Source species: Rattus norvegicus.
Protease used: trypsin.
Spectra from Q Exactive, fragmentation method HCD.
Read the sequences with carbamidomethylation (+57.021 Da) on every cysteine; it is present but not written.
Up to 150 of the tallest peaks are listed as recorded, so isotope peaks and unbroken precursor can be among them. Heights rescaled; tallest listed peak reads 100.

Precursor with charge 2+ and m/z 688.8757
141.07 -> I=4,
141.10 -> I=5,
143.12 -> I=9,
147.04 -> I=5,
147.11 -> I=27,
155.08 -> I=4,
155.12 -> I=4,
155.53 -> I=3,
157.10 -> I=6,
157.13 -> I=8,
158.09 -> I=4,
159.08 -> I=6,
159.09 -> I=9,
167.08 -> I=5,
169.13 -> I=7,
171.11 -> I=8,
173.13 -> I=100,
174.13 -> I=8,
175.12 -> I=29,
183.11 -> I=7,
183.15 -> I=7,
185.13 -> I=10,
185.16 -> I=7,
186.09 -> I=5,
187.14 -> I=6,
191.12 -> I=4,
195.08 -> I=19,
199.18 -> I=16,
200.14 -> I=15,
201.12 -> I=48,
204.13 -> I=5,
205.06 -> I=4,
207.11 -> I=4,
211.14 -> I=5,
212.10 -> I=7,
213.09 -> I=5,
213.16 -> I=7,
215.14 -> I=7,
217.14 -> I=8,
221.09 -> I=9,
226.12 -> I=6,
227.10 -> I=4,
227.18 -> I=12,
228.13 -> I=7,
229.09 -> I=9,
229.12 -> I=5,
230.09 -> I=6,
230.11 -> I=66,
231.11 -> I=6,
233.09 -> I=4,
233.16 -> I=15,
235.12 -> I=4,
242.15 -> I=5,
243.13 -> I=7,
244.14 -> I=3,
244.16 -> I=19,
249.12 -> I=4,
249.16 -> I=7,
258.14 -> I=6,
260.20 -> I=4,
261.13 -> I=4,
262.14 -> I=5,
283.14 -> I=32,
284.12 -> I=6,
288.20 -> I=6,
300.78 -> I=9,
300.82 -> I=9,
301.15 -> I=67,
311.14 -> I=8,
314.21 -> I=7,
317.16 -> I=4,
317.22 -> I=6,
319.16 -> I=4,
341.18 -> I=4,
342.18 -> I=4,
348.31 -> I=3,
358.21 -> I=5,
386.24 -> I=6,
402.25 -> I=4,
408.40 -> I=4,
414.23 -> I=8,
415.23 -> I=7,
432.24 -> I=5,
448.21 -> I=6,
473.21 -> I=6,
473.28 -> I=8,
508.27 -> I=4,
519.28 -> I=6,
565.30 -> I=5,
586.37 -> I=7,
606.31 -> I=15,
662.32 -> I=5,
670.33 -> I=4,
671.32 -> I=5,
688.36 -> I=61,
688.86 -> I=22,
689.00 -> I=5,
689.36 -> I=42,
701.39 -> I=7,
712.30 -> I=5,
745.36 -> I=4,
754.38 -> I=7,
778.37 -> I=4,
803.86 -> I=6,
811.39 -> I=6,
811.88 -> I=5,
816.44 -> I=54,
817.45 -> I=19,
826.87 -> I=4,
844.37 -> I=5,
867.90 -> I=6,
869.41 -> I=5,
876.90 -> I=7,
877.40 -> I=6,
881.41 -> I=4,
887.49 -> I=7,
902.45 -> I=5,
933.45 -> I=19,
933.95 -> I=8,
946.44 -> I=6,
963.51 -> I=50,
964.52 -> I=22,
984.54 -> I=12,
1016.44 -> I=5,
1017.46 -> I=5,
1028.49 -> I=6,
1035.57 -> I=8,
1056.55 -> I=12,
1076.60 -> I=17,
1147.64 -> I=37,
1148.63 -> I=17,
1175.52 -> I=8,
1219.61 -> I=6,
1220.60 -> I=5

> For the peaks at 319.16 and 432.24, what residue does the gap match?
With a residue mass of 113.08, leucine or isoleucine (L/I) matches the gap of 113.08.

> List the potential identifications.
TQAIFPISSLGDK 0.99

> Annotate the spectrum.
147.11: y1+, 262.14: y2+, 319.16: y3+, 432.24: y4+, 519.28: y5+, 606.31: y6+, 816.44: y8+, 963.51: y9+, 1076.60: y10+, 1147.64: y11+, 230.11: b2+, 301.15: b3+, 414.23: b4+, 701.39: y7-H2O+, 212.10: b2-H2O+, 213.09: b2-NH3+, 283.14: b3-H2O+, 284.12: b3-NH3+, 386.24: a4+, 258.14: SLG internal, 358.21: IFP internal, 231.11: b2+ M+1, 817.45: y8+ M+1, 964.52: y9+ M+1

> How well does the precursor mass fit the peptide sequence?
The m/z should be 688.8746 in theory, so the error is +1.5 ppm.

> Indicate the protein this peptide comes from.
Protein 4.2 (Epb42, A6HPL9), residues 75 to 87.